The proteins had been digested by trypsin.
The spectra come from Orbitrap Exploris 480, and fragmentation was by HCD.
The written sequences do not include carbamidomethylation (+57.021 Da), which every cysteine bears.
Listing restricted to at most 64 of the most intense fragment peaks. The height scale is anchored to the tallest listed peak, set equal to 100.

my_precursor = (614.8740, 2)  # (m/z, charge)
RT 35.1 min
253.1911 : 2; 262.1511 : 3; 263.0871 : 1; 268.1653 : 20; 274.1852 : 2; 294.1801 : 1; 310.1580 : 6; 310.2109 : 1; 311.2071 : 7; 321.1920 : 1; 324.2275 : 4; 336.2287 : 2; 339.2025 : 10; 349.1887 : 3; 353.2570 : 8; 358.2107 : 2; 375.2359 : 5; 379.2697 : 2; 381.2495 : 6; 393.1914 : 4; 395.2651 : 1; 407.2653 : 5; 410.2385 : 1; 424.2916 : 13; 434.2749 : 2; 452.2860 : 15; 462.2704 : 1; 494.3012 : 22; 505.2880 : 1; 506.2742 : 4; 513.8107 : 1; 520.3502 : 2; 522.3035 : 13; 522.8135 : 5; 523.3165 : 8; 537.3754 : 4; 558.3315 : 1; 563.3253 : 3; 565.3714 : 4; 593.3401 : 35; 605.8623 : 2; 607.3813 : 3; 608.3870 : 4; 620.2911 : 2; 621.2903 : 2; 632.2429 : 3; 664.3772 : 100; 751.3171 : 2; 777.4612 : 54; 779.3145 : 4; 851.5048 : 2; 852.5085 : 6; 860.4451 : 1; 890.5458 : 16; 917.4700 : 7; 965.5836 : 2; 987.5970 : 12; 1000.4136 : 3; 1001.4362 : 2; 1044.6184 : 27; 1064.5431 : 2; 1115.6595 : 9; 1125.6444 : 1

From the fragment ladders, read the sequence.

For the precursor at m/z 614.8740 in charge state 2+, the neutral mass is 1227.733 Da.

The y-ion series, read from the C-terminus, with a start of 19.018 (water plus a proton):
y2 274.1852: +255.1674 = tentatively R + V, order unknown
y3 375.2359: +101.0507 = T
y4 522.3035: +147.0676 = F
y5 593.3401: +71.0366 = A
y6 664.3772: +71.0371 = A
y7 777.4612: +113.0840 = L/I
y8 890.5458: +113.0846 = L/I
y9 987.5970: +97.0512 = P
y10 1044.6184: +57.0214 = G
y11 1115.6595: +71.0411 = A
What remains between the final y ion and the whole peptide (MH+)? 113.08 = L/I

b ladder from the N-terminus, baseline proton = 1.007:
b ion 339.2025: +338.1952 = residues not identified by this step
b ion 452.2860: +113.0835 = L/I
b ion 565.3714: +113.0854 = L/I

Partial sequence: LAGPLLAAFT<gap 255.1674>. Mass does not tell L from I, so L stands for either.

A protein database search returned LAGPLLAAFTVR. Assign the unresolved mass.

The gap of 255.1674 is VR, calculated 255.170.
Its calculated mass is 1227.734 Da, and the precursor gives 1227.733.

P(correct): 0.99
Ion assignments: int(GPL) (268.1653), y2 (274.1852), a4 (311.2071), b4-18 (321.1920), int(PLL) (324.2275), b4 (339.2025), y3-17 (358.2107), y3 (375.2359), int(GPLL) (381.2495), int(PLLA) (395.2651), a5 (424.2916), b5-18 (434.2749), b5 (452.2860), y9(2+) (494.3012), y10-18(2+) (513.8107), y4 (522.3035), y10(2+) (522.8135), a6 (537.3754), y11(2+) (558.3315), b6 (565.3714), y5 (593.3401), p-18(2+) (605.8623), y6 (664.3772), y7 (777.4612), y8 (890.5458), y9 (987.5970), y10 (1044.6184), y11 (1115.6595)